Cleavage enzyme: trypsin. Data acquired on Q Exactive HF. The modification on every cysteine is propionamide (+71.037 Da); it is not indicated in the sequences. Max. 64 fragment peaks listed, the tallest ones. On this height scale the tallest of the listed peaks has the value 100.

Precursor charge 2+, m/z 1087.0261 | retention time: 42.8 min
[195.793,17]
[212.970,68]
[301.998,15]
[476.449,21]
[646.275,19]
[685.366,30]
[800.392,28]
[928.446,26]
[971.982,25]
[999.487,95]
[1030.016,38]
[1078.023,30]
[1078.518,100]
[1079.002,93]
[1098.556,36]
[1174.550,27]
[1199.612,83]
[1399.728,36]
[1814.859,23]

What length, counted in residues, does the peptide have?
20 residues in total.

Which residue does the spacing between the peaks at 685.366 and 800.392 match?
The observed gap, 115.026, agrees with the residue mass of aspartate (D), 115.027.

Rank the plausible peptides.
DDKGTEQSITVAQDEGIRPN (prob. 99%)

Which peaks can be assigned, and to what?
{"b6": 646.275, "y6": 685.366, "y7": 800.392, "y8": 928.446, "y18 2+": 971.982, "y9": 999.487, "precursor-H2O 2+": 1078.023, "precursor-NH3 2+": 1078.518, "y10": 1098.556, "b11": 1174.550, "y11": 1199.612, "y13": 1399.728, "y17": 1814.859}

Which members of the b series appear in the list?
b6 and b11.

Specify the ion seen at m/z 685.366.
Peak m/z 685.366 -> y6: the last 6 residues (EGIRPN), charge 1+.